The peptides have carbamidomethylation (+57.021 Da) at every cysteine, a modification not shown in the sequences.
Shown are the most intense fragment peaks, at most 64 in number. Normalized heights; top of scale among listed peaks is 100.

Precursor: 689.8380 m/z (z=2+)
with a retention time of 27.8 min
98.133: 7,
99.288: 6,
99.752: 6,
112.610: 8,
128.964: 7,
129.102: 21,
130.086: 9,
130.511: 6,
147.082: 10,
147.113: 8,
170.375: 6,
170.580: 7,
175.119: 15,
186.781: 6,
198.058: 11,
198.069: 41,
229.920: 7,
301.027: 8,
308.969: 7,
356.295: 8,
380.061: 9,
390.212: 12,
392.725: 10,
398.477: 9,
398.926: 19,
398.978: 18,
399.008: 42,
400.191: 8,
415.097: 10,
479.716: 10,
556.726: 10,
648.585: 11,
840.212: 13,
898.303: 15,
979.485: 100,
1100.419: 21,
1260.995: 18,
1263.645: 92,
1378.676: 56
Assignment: DQRPSYLEQSR
Certainty: probable, 90%
Close rivals: none
Formula: C57H91N19O21
Theoretical neutral mass: 1377.6637 Da
Precursor error: -1.6 ppm
Explained intensity: 41%
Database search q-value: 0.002
Precursor neutral mass: 1377.661 Da
Peaks accounted for: 979.49: y8, 1263.65: y10, 1378.68: prec, 175.12: y1, 390.21: y3, 400.19: b3

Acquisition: Organism(s): Schistosoma mansoni. Recorded for this sample: material: esophageal fragment of adult worm; time: adult, 45 days after mouse infection. The protein sample was treated with trypsin for digestion. Mass spectrometer used: Q Exactive HF.